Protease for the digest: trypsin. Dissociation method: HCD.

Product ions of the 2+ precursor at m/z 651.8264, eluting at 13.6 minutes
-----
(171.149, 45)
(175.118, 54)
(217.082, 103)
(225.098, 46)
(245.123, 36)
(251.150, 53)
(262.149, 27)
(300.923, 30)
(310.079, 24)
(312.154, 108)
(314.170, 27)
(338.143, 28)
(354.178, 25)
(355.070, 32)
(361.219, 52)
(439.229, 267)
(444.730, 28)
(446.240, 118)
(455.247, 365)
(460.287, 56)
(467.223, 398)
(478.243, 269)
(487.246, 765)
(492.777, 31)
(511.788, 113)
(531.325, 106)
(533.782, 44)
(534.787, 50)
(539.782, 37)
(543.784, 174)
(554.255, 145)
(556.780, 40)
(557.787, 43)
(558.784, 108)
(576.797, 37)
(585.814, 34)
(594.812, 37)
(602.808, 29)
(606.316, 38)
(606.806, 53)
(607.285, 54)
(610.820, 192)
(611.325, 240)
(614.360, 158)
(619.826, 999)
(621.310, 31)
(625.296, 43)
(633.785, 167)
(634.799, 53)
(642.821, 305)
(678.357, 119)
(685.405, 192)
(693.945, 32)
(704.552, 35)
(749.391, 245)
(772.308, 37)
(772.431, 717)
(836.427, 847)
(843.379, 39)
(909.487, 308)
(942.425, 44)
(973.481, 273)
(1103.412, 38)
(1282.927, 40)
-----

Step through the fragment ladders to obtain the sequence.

The precursor is at m/z 651.8264, its charge is 2+, and its neutral mass is 1301.638 Da.

Stepping through the y ions from the C-terminus, beginning from water plus a proton (19.018):
y1 175.118: +156.100 = R
y2 262.149: +87.031 = S
y3 361.219: +99.070 = V
y4 460.287: +99.068 = V
y5 531.325: +71.038 = A
y6 678.357: +147.032 = M(+15.99)
y7 749.391: +71.034 = A
y8 836.427: +87.036 = S
y9 973.481: +137.054 = H
Intact peptide (MH+) less the final y ion: 329.16 = residues left unassigned

The b ions, taken from the N-terminus, build up from a proton (1.007):
b2 217.082: +216.075 = possibly D + T, or E + S
b4 467.223: +250.141 = possibly H + L/I
b5 554.255: +87.032 = S
b6 625.296: +71.041 = A
b? 942.425: +317.129 = possibly M + W
Difference between MH+ less water and the last b ion: 342.21 = residues left unassigned

b 217.082 plus y 973.481 differs from the neutral mass plus two protons by 113.09 = L/I

What the steps support is <216.075>LHSAM(+15.99)AVVSR; they leave the rest open. L is written for L/I.

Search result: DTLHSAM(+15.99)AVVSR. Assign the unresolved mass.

Gap 216.075 -> DT (216.075)
Whole peptide: calculated 1301.640 Da, measured 1301.638.

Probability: 0.99
Assigned peaks:
- y1, 175.118
- b2, 217.082
- internal HS, 225.098
- y2-NH3, 245.123
- internal LH, 251.150
- y2, 262.149
- b3-H2O, 312.154
- y3, 361.219
- a4, 439.229
- y9-CH4SO 2+, 455.247
- y4, 460.287
- b4, 467.223
- y9-H2O 2+, 478.243
- y9 2+, 487.246
- y10-CH4SO 2+, 511.788
- y5, 531.325
- y10-H2O 2+, 534.787
- y10 2+, 543.784
- b5, 554.255
- b6-H2O, 607.285
- y6-CH4SO, 614.360
- prec-CH4SO 2+, 619.826
- b6, 625.296
- prec-H2O 2+, 642.821
- y6, 678.357
- y7, 749.391
- y8-CH4SO, 772.431
- y8, 836.427
- y9-CH4SO, 909.487
- b9, 942.425
- y9, 973.481